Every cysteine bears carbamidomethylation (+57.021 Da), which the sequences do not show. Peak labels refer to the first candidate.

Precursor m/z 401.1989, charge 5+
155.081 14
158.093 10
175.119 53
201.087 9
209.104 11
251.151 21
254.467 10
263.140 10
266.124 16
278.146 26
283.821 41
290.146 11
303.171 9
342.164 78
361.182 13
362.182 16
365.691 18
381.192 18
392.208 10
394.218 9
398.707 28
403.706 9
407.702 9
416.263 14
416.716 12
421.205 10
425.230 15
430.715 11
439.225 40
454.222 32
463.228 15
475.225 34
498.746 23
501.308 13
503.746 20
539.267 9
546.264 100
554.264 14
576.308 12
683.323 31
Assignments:
158.093 y1-17
175.119 y1
201.087 int EA
209.104 int HA
251.151 int LH
266.124 b2
290.146 y2
342.164 y6^2+
361.182 y3
365.691 b6^2+
394.218 b3
398.707 y7^2+
430.715 b7-17^2+
439.225 b7^2+
454.222 y8-18^2+
463.228 y8^2+
475.225 y4
498.746 y9^2+
503.746 b8^2+
539.267 b9^2+
546.264 y5
554.264 y10-18^2+
683.323 y6
Likeliest peptide: HQKHQAFEAELHANADR
Reliability: very high
Alternative assignments: none in contention
Chemical formula: C85H128N30O27
Error: +0.8 ppm
Explained intensity: 71%
Bonds covered: 13 of 16

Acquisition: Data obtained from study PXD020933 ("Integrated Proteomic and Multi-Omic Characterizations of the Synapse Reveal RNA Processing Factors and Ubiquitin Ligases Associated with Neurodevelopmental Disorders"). Species listed for the study: Homo sapiens and Mus musculus. Experimental condition: strain: hiPSC-derived induced neurons; material: induced neurons; time: 3 weeks; extract: postsynaptic density fraction. The peptides result from digestion with trypsin. Acquisition: HCD on Q Exactive.